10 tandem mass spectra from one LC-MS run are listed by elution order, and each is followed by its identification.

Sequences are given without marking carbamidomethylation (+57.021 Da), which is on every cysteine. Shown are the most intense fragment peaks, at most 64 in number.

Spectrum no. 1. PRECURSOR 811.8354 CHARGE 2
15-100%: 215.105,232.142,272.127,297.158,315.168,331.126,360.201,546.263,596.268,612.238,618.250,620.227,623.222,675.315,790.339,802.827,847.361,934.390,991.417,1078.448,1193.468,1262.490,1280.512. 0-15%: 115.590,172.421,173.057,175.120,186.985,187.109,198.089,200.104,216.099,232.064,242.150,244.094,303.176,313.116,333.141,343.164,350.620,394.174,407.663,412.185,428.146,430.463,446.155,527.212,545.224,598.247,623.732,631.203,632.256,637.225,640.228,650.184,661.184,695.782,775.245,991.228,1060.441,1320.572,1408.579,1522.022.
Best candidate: VDGASDSGSGDEGEGAGR (prob. 0.99)
Matched peaks:
  991.42 y11
  1280.51 y14
  1078.45 y12
  272.13 b3
  934.39 y10
  847.36 y9
  1193.47 y13
  360.20 y4
  546.26 y6
  675.32 y7
  232.14 y2
  315.17 a4
  802.83 p-H2O 2+
  331.13 internal DGAS
  1262.49 y14-H2O
  215.11 b2
  790.34 y8
  244.09 internal DGA
  343.16 b4
  1408.58 y16
  527.21 b6-H2O
  187.11 a2
  695.78 y16-H2O 2+
  216.10 internal GAS
  412.19 b5-H2O
  1060.44 y12-H2O
  632.26 b7
  175.12 y1
  198.09 internal GAS-H2O
  545.22 b6
  303.18 y3
  173.06 internal DG

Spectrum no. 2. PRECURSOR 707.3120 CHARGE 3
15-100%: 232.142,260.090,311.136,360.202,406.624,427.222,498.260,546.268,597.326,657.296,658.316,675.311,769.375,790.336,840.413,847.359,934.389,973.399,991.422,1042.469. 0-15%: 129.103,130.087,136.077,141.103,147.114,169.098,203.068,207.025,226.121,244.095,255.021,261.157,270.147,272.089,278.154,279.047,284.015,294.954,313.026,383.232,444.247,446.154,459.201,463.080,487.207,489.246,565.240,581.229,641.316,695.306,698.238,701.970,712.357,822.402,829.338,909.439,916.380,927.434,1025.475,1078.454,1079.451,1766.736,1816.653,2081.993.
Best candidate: APTLDVDGASDSGSGDEGEGAGR (prob. 0.99)
Matched peaks:
  546.27 y6
  847.36 y9
  360.20 y4
  675.31 y7
  790.34 y8
  934.39 y10
  991.42 y11
  769.38 b8
  840.41 b9
  1042.47 b11
  232.14 y2
  498.26 b5
  427.22 internal PTLD
  597.33 b6
  973.40 y11-H2O
  260.09 internal DSG
  657.30 y7-H2O
  489.25 y5
  641.32 internal PTLDVD
  909.44 b10-H2O
  487.21 y11-H2O 2+
  712.36 b7
  169.10 b2
  916.38 y10-H2O
  270.15 b3
  141.10 a2
  1079.45 y12 iso1
  203.07 internal SD
  383.23 b4
  244.10 internal DGA
  1078.45 y12
  822.40 b9-H2O
  829.34 y9-H2O

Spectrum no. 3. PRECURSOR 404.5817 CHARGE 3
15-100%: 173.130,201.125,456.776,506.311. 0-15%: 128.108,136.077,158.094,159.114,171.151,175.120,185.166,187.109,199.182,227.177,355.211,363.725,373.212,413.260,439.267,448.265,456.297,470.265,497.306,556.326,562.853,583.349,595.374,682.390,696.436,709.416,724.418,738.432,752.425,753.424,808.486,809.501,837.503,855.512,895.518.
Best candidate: SLVSVNRPALR (prob. 0.99)
Matched peaks:
  506.31 y9 2+
  173.13 a2
  456.78 y8 2+
  201.13 b2
  175.12 y1
  456.30 y4
  709.42 y6-NH3
  413.26 y7 2+
  159.11 internal VS-CO
  497.31 y9-H2O 2+
  895.52 y8-NH3
  187.11 internal VS
  562.85 y10 2+
  808.49 y7-NH3
  363.73 y6 2+
  448.27 y8-NH3 2+
  738.43 b7-H2O
  355.21 y6-NH3 2+
  595.37 y5-NH3
  158.09 y1-NH3
  439.27 y4-NH3

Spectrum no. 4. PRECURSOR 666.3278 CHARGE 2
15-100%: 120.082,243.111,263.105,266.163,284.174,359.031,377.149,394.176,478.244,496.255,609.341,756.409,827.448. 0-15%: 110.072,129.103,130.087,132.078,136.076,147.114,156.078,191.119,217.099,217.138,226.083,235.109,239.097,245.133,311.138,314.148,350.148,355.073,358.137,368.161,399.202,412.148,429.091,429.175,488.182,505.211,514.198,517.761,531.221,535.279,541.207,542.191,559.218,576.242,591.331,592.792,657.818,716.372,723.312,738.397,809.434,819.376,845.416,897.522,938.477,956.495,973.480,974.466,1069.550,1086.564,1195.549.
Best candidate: FDNQAFLPDHK (prob. 0.99)
Matched peaks:
  496.26 y4
  284.17 y2
  827.45 y7
  756.41 y6
  120.08 Imm-F
  609.34 y5
  478.24 y4-H2O
  263.11 b2
  243.11 internal NQ
  266.16 y2-H2O
  377.15 b3
  576.24 b5
  235.11 a2
  505.21 b4
  350.15 internal PDH
  938.48 y8-NH3
  559.22 b5-NH3
  110.07 Imm-H
  314.15 internal NQA
  358.14 internal DNQ
  147.11 y1
  129.10 y1-H2O
  1069.55 y9
  429.18 internal DNQA
  591.33 y5-H2O
  723.31 b6
  535.28 y9 2+
  399.20 y3
  657.82 p-NH3 2+
  738.40 y6-H2O
  488.18 b4-NH3
  819.38 b7-NH3
  130.09 y1-NH3
  809.43 y7-H2O
  592.79 y10 2+

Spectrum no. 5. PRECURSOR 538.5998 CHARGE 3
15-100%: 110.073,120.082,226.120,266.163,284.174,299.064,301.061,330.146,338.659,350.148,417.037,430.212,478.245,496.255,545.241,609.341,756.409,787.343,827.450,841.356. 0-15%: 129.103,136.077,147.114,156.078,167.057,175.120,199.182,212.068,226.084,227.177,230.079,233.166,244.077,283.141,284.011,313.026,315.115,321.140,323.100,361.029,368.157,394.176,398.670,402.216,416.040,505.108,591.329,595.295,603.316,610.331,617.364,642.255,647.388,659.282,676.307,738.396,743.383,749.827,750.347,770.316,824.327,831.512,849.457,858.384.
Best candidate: PQGFDNQAFLPDHK (prob. 0.99)
Matched peaks:
  496.26 y4
  756.41 y6
  120.08 Imm-F
  284.17 y2
  545.24 b5
  609.34 y5
  430.21 b4
  827.45 y7
  478.25 y4-H2O
  266.16 y2-H2O
  350.15 internal PDH
  787.34 b7
  110.07 Imm-H
  841.36 b8-NH3
  226.12 b2
  659.28 b6
  129.10 y1-H2O
  858.38 b8
  283.14 b3
  770.32 b7-NH3
  402.22 a4
  230.08 internal DN
  147.11 y1
  738.40 y6-H2O
  591.33 y5-H2O
  642.26 b6-NH3
  750.35 y13-NH3 2+

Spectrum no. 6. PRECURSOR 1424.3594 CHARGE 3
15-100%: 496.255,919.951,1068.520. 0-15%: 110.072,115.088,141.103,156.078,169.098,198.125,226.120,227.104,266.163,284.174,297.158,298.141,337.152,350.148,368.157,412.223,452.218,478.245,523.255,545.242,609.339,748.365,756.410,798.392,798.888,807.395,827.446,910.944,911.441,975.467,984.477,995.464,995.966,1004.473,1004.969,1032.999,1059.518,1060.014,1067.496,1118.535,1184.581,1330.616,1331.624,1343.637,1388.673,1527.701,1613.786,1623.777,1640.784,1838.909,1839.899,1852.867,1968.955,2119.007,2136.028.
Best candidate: (ac)-VLVHKHYGPRLKCCCGKAPEPQPQGFDNQAFLPDHK (prob. 0.90)
Matched peaks:
  1068.52 y19 2+
  496.26 y4
  919.95 y16 2+
  284.17 y2
  807.40 y14 2+
  2136.03 y19
  1613.79 y14
  1060.01 y19-NH3 2+
  226.12 internal PQ
  1059.52 y19-H2O 2+
  609.34 y5
  266.16 y2-H2O
  478.25 y4-H2O
  298.14 internal APE
  975.47 y17-H2O 2+
  1388.67 y12
  756.41 y6
  984.48 y17 2+
  911.44 y16-NH3 2+
  1184.58 y10
  827.45 y7
  227.10 internal PE
  1033.00 y18 2+
  110.07 Imm-H
  350.15 internal PDH
  1839.90 y16 iso1
  169.10 internal AP
  798.89 y14-NH3 2+
  545.24 internal PQGFD
  910.94 y16-H2O 2+
  798.39 y14-H2O 2+
  141.10 internal AP-CO
  452.22 internal PEPQ
  2119.01 y19-NH3
  198.13 internal PQ-CO
  1838.91 y16

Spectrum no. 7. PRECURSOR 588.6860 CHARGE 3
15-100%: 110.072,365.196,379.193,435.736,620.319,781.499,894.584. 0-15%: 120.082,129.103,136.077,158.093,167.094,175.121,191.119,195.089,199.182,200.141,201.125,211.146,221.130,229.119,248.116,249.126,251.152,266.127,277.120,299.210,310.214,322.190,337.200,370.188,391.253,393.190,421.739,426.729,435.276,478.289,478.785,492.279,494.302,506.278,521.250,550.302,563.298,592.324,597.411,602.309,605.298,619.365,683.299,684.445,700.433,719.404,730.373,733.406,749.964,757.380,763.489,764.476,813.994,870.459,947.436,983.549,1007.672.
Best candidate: HGAVPTGHILPSPLVLR (prob. 0.99)
Matched peaks:
  379.19 b8 2+
  781.50 y7
  365.20 b4
  110.07 Imm-H
  894.58 y8
  435.74 b9 2+
  620.32 b7
  757.38 b8
  1007.67 y9
  492.28 b10 2+
  195.09 b2
  175.12 y1
  597.41 y5
  602.31 b7-H2O
  700.43 y13 2+
  266.13 b3
  167.09 a2
  684.45 y6
  813.99 y16 2+
  563.30 b6
  764.48 y7-NH3
  391.25 y7 2+
  592.32 a7
  506.28 internal PTGHI
  370.19 b8-H2O 2+
  337.20 a4
  619.37 internal PTGHIL
  393.19 internal PTGH
  870.46 b9
  299.21 y5 2+
  763.49 y7-H2O
  251.15 internal HI
  310.21 internal PLV
  248.12 b3-H2O
  494.30 internal PSPLV
  983.55 b10
  211.15 internal LP
  749.96 y14 2+
  426.73 b9-H2O 2+
  158.09 y1-NH3

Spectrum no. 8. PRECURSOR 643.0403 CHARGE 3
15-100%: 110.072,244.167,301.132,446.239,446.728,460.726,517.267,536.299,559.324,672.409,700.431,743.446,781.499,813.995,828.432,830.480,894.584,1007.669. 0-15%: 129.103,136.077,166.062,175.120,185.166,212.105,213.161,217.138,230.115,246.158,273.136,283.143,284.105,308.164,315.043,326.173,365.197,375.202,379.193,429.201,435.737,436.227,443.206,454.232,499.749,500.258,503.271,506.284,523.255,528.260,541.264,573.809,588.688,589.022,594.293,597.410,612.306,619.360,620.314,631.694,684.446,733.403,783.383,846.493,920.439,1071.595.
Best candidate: YHGAVPTGHILPSPLVLR (prob. 0.99)
Matched peaks:
  781.50 y7
  460.73 b9 2+
  894.58 y8
  301.13 b2
  110.07 Imm-H
  814.00 y16 2+
  700.43 y13 2+
  517.27 b10 2+
  1007.67 y9
  783.38 b8
  185.17 internal LV-CO
  528.26 b5
  273.14 a2
  175.12 y1
  920.44 b9
  365.20 internal HGAV
  136.08 Imm-Y
  597.41 y5
  589.02 y17 3+ iso1
  619.36 internal PTGHIL
  573.81 b11 2+
  213.16 internal LV
  588.69 y17 3+
  684.45 y6

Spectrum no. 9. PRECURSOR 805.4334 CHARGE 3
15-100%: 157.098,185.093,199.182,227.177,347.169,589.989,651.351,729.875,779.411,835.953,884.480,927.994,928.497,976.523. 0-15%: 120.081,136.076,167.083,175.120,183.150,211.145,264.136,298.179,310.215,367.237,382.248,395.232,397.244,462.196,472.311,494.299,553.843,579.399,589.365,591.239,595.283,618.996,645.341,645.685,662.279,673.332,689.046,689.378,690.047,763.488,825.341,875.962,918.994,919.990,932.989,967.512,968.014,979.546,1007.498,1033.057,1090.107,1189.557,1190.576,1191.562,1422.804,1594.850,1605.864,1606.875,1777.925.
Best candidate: (ac)-GHILPSPLVLRPGPIYAEDGDR (prob. 0.90)
Matched peaks:
  976.52 y18 2+
  884.48 y16 2+
  199.18 internal IL-CO
  779.41 y14 2+
  185.09 internal PS
  928.50 y17 2+ iso1
  227.18 internal IL
  927.99 y17 2+
  729.88 y13 2+
  347.17 y3
  157.10 internal PS-CO
  835.95 y15 2+
  183.15 internal LP-CO
  211.15 internal LP
  175.12 y1
  673.33 y12 2+
  968.01 y18-NH3 2+
  1189.56 y11
  825.34 y7
  662.28 y6
  395.23 internal LPSP
  310.22 internal PLV
  967.51 y18-H2O 2+
  462.20 y4
  689.38 y19 3+ iso1
  167.08 internal PS-H2O
  579.40 internal PLVLR
  494.30 internal PSPLV
  595.28 y11 2+
  136.08 Imm-Y
  591.24 y5
  689.05 y19 3+
  298.18 internal LPS
  875.96 y16-NH3 2+
  397.24 internal SPLV
  1033.06 y19 2+
  918.99 y17-H2O 2+

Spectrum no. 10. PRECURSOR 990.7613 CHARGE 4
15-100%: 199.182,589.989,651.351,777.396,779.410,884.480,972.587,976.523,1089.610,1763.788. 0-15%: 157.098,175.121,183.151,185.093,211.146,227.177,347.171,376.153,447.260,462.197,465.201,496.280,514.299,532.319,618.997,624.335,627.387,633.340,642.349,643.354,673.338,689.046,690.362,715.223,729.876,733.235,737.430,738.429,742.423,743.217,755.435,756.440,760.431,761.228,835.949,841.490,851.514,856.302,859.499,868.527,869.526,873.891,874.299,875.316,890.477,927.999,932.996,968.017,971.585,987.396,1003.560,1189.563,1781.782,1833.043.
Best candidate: YVCIQAQYHGAVPTGHILPSPLVLRPGPIYAEDGDR (prob. 0.90)
Matched peaks:
  1089.61 y20 2+
  976.52 y18 2+
  589.99 y16 3+
  884.48 y16 2+
  651.35 y18 3+
  779.41 y14 2+
  199.18 internal IL-CO
  928.00 y17 2+
  347.17 y3
  227.18 internal IL
  729.88 y13 2+
  185.09 internal PS
  835.95 y15 2+
  175.12 y1
  157.10 internal PS-CO
  619.00 y17 3+
  462.20 y4
  673.34 y12 2+
  1189.56 y11
  211.15 internal LP
  968.02 y18-NH3 2+
  689.05 y19 3+
  183.15 internal LP-CO

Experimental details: The sample is from Homo sapiens. The technique used to fragment the peptides was HCD.